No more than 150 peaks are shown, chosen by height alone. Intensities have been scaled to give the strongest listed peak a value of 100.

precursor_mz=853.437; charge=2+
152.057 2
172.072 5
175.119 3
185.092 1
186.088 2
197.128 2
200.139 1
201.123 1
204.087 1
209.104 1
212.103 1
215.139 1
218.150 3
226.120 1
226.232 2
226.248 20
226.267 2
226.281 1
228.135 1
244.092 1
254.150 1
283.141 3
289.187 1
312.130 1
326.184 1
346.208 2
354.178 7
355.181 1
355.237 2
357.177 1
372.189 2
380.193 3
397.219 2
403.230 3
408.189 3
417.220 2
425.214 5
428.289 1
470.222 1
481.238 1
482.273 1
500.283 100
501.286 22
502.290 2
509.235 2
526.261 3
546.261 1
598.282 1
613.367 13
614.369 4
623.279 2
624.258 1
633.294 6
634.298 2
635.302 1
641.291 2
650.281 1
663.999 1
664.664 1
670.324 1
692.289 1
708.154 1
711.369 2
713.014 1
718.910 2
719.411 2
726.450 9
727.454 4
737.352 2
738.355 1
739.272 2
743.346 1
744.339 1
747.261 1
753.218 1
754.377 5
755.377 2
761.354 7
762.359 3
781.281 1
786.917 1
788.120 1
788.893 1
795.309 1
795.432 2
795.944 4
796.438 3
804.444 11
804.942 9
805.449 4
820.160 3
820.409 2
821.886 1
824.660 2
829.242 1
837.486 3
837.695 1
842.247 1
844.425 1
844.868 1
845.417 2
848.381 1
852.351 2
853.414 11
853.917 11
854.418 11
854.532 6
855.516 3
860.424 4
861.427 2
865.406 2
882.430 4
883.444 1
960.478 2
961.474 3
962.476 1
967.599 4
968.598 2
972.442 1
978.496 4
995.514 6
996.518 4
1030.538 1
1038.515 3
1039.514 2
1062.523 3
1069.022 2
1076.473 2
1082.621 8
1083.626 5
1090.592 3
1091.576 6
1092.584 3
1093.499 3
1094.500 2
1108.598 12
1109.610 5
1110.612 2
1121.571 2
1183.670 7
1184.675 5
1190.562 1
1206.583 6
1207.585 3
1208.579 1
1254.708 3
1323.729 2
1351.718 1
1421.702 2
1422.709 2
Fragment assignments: y6 = 500.283, y6 iso1 = 501.286, y7 = 613.367, b11-H3PO4 = 1108.598, parent-H3PO4 2+ = 804.444, parent-H3PO4 2+ iso1 = 804.942, y8 = 726.450, y11 = 1082.621, b4-H3PO4 = 354.178, y12 = 1183.670, b10-H3PO4 = 995.514, b11 = 1206.583, b2 = 172.072, y12 iso1 = 1184.675, b11-H3PO4 iso1 = 1109.610, y11 iso1 = 1083.626, b5-H3PO4 = 425.214, b8-H3PO4 = 754.377, y10 = 967.599, parent-H3PO4 2+ iso2 = 805.449, y7 iso1 = 614.369, b9-H3PO4 = 882.430, y8 iso1 = 727.454, b10-H3PO4 iso1 = 996.518, y5 = 403.230, b6-H3PO4 = 526.261, y2 = 218.150, int PGGA = 283.141, b10 = 1093.499, y13 = 1254.708, b11 iso1 = 1207.585, y9-NH3 = 837.486, b7-H3PO4 = 641.291, y14 = 1421.702, y15-H3PO4 2+ = 718.910, b10 iso1 = 1094.500, y14-H3PO4 = 1323.729, y10 iso1 = 968.598, y14 iso1 = 1422.709, y15-H3PO4 2+ iso1 = 719.411, b8-H3PO4 iso1 = 755.377, y6 iso2 = 502.290, b7 = 739.272, int LQL = 355.237, b11-H3PO4 iso2 = 1110.612, y4 = 346.208, int GGA = 186.088, b10-NH3 = 1076.473, y2-H2O = 200.139, int PGG = 212.103, parent-H2O 2+ = 844.425, b11 iso2 = 1208.579, int NI = 228.135, b4-H3PO4 iso1 = 355.181, y3 = 289.187, y2-NH3 = 201.123, int DLQ = 357.177
Assignment: GNIS[Phospho]ATDLQLIPGGAAK
Confidence: probable, 90%
Other possibilities: n/a
Formula: C70H121N20O27P; Matched intensity: 60%; Precursor neutral mass: 1704.859 Da

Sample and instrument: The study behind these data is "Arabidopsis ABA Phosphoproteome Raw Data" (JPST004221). Organism: Arabidopsis thaliana. Experimental condition: strain: Col-0; genotype: wild type; material: root; treatment: abscisic acid (ABA); dose: 50 µM; time: 0 min; extract: phosphopeptide enrichment (HAMMOC). Enzymatic digestion was performed using trypsin. Spectra were recorded on Q Exactive using HCD fragmentation.